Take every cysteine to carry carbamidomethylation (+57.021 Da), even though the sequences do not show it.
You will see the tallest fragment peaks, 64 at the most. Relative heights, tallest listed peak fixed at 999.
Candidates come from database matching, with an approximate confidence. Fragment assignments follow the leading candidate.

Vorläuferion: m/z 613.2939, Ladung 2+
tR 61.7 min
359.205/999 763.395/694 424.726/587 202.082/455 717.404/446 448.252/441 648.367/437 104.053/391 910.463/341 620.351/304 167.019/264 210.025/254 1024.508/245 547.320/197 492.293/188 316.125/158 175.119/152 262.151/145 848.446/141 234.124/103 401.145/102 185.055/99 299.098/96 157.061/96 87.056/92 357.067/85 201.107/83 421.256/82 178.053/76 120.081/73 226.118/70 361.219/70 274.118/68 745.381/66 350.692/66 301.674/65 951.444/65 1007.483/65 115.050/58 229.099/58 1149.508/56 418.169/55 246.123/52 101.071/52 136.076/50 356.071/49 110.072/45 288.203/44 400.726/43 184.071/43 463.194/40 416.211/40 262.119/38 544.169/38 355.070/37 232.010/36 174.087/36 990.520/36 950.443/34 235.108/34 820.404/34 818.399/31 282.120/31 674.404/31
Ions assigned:
y1 +R	175.119
y2 +S	262.151
y3 +V	361.219
y4 +S	448.252
y5 +V	547.320
y6 +T	648.367
y7 +D	763.395
y8 +F	910.463
y9 +N	1024.508
b2 +SN	202.082
b3 +N	316.125
b4 +F	463.194
y7-18	745.381
y9-17	1007.483
b2-18	184.071
b2-17	185.055
b3-17	299.098
a2	174.087
int(NF-28)	234.124
int(NF)	262.119
immonium N	87.056
immonium F	120.081
Leading candidate: SNNFDTVSVSR
Match confidence: very strong
Other contenders: -
Modifications: none | Theoretical neutral mass: 1224.5735 Da | Precursor mass error: -0.2 ppm | Matched intensity: 43% | Bonds covered: 9 of 10 | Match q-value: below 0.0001 | Protein: Pyoverdine export membrane fusion protein PvdR (pvdR, Q9I191) | Protein positions: 33-43 | Taxon: Pseudomonas aeruginosa

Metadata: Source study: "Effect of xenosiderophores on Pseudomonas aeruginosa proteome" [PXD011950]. The sample originates from Pseudomonas aeruginosa PAO1. Recorded for this sample: strain: PAO1; material: cell lysate; medium: iron-starvation medium. enzyme=trypsin. Mass spectrometer used: Q Exactive.